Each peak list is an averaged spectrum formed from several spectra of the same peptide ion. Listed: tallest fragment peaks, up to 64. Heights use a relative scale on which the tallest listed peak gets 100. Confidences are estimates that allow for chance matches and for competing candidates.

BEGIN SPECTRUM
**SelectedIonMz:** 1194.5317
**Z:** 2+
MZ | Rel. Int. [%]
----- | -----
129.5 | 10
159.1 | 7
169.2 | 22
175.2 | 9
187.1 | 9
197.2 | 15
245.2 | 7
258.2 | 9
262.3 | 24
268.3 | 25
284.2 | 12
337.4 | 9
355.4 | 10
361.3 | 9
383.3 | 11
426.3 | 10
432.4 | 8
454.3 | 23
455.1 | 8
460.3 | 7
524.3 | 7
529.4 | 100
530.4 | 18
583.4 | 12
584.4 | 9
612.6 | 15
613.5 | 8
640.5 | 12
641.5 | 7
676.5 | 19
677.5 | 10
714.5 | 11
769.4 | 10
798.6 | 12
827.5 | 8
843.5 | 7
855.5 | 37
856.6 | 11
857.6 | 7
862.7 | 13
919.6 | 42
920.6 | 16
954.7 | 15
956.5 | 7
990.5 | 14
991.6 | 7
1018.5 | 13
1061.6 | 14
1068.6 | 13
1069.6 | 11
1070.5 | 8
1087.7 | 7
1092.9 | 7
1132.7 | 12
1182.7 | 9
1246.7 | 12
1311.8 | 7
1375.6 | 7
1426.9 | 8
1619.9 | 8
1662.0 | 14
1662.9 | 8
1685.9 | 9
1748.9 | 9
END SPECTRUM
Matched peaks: y1 +R (175.2), y2 +S (262.3), y3 +V (361.3), y4 +A (432.4), y5 +P (529.4), y6 +M[Oxidation] (676.5), y7 +W (862.7), y8 +G (919.6), y9 +V (1018.5), y10 +N (1132.7), y11 +N (1246.7), y12 +E (1375.6), y14 +ED (1619.9), y15 +E (1748.9), b2 +DA (187.1), b3 +P (284.2), b4 +V (383.3), b5 +A (454.3), b6 +W (640.5), b7 +E (769.4), y2-NH3 (245.2), b2-H2O (169.2), a4 (355.4), a5 (426.3), b5 isotope (455.1), y5 isotope (530.4), y6 isotope (677.5), y8 isotope (920.6)
Best hit: DAPVAWEEDENNVGWM[Oxidation]PAVSR
Certainty: 0.98
Elemental formula: C103H150N28O36S
Intensity explained: 54%
Backbone bonds with an ion: 18 of 20

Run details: The specimen is from Zea mays. Fragmentation method: HCD. MS2 resolution: low (0.5 m/z tolerance).